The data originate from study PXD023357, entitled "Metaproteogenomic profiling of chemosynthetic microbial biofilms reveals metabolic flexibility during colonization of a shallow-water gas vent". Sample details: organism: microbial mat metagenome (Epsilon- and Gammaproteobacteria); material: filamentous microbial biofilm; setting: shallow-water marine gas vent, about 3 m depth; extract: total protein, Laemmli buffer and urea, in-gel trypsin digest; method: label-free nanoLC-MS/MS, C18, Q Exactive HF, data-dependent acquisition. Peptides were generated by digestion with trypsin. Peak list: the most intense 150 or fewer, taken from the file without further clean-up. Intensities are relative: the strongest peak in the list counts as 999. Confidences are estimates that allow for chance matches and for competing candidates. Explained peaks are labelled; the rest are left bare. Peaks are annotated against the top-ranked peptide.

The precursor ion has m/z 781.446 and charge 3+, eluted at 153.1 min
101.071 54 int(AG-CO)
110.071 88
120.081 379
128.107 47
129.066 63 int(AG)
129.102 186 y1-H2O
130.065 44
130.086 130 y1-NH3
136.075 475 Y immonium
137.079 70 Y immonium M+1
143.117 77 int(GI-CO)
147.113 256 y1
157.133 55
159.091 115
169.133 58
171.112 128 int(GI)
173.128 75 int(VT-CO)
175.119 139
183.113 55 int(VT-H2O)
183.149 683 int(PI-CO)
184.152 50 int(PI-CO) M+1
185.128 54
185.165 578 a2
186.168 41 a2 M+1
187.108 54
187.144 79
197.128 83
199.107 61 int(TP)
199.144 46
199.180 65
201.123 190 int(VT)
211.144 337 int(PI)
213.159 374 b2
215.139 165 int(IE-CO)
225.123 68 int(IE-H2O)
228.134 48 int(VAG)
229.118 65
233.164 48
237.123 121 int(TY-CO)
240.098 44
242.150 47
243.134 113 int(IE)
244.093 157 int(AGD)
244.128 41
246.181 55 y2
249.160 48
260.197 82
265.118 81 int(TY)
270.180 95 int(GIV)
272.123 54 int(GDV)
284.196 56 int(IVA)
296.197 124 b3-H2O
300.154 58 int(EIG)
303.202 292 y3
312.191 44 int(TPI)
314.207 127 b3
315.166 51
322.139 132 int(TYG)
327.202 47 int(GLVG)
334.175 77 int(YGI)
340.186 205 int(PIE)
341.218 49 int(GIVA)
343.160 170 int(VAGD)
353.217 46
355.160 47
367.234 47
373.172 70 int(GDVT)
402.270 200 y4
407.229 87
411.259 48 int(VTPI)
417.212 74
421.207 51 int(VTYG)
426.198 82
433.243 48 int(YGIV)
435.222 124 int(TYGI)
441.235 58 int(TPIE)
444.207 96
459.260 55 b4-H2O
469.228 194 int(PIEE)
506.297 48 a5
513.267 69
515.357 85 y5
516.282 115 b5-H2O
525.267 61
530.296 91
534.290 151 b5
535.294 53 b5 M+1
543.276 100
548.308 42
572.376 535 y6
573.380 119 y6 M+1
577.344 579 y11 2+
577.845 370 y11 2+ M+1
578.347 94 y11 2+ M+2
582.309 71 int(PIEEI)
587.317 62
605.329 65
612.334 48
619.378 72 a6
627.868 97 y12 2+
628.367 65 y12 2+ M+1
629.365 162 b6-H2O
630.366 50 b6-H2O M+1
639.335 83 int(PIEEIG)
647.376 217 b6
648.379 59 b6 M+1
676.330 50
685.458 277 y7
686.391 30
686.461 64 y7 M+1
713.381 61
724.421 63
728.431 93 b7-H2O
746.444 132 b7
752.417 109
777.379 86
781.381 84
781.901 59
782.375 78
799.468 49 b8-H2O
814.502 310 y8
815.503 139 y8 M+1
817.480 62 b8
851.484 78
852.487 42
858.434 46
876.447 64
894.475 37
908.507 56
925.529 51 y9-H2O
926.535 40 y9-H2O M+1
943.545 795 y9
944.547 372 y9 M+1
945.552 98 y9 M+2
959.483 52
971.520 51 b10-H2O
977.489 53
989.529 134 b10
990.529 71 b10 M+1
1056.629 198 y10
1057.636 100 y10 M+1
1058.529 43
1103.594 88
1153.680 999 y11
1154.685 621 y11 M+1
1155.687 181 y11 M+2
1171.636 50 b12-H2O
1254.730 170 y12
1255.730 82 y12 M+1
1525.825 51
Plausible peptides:
- LVTYGIVAGDVTPIEEIGLVGVK	0.99
Formula: C108H180N24O33
Theoretical neutral mass: 2341.3145 Da
Share of listed intensity explained: 79%
Cleavages seen: 19 of 22
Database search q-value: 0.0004
Residues whose order the peaks leave open: L1-V2, Y4-G5, G9-D10